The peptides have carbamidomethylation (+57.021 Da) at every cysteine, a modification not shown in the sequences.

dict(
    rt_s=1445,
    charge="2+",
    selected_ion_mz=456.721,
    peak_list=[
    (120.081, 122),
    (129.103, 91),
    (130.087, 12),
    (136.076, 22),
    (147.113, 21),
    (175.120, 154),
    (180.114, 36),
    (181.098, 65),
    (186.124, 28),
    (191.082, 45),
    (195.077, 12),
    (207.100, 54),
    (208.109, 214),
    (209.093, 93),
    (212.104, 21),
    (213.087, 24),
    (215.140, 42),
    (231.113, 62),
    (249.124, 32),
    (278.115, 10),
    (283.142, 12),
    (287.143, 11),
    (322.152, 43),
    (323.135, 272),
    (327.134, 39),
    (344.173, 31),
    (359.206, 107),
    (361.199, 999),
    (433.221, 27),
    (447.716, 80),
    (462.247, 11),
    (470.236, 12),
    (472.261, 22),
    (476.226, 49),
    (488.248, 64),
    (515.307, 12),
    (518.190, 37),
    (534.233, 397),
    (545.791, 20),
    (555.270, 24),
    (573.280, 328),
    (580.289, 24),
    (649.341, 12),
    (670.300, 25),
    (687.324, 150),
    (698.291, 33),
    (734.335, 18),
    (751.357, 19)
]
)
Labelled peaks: 175.120 is y1 | 361.199 is y2 | 476.226 is y3 | 573.280 is y4 | 287.143 is y4 2+ | 687.324 is y5 | 344.173 is y2-NH3 | 555.270 is y4-H2O | 670.300 is y5-NH3 | 208.109 is b2-H2O | 209.093 is b2-NH3 | 322.152 is b3-H2O | 323.135 is b3-NH3 | 534.233 is b5-H2O | 447.716 is p-H2O 2+ | 212.104 is internal-PN | 213.087 is internal-PD | 327.134 is internal-NPD
Hits:
1. QPNPDWR (0.99)
Modified residues: none | Elemental formula: C40H57N13O12 | Monoisotopic mass: 911.4250 Da | Explained intensity: 73% | Cleavages seen: 5 of 6 | Measured neutral mass: 911.427 Da | Stretches of unproven order: Q1-P2

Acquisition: The sample analysed here came from Homo sapiens. Digestion of the proteins employed trypsin. Which fragmentation method? HCD.